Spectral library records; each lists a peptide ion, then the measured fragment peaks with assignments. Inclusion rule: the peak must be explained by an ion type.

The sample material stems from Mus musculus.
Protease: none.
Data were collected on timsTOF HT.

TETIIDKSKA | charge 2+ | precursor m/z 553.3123
- (203.105 149) <a2>
- (218.152 204) <y2>
- (332.145 260) <b3>
- (344.180 218) <internal ETI>
- (433.275 370) <y4>
- (438.268 555) <y8(2+)>
- (444.249 232) <internal IDKS>
- (445.228 240) <b4>
- (459.255 103) <internal DKSK>
- (502.785 232) <y9(2+)>
- (548.294 647) <y5>
- (661.389 1000) <y6>
- (673.345 206) <b6>
- (774.471 537) <y7>
- (875.522 448) <y8>
Chance of being right: 99%